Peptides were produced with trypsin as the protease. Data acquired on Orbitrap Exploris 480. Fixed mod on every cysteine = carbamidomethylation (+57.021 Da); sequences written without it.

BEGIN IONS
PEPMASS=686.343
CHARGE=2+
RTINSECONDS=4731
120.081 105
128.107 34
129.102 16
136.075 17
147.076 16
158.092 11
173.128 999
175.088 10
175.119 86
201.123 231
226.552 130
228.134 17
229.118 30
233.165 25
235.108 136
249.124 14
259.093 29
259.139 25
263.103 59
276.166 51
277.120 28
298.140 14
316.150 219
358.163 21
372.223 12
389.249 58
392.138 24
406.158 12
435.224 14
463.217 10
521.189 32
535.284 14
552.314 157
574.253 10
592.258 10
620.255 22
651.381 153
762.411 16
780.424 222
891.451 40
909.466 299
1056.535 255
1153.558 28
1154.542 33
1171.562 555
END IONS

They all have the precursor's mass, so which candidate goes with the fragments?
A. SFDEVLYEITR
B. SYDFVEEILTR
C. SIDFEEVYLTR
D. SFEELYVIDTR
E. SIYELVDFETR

C, which is SIDFEEVYLTR.

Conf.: firm
Assigned peaks: y1 at 175.119, y2 at 276.166, y3 at 389.249, y4 at 552.314, y5 at 651.381, y6 at 780.424, y7 at 909.466, y8 at 1056.535, y9 at 1171.562, b2 at 201.123, b3 at 316.150, b4 at 463.217, b5 at 592.258, y1-NH3 at 158.092, y2-NH3 at 259.139, y3-NH3 at 372.223, y4-NH3 at 535.284, y6-H2O at 762.411, y7-H2O at 891.451, y9-H2O at 1153.558, y9-NH3 at 1154.542, b3-H2O at 298.140, b5-H2O at 574.253, a2 at 173.128, a4 at 435.224, internal ID at 229.118, internal DF-CO at 235.108, internal FE-CO at 249.124, internal EE at 259.093, internal DF at 263.103, internal FE at 277.120, internal EEV at 358.163, internal FEE at 406.158, internal DFEE at 521.189, immonium F at 120.081, immonium Y at 136.075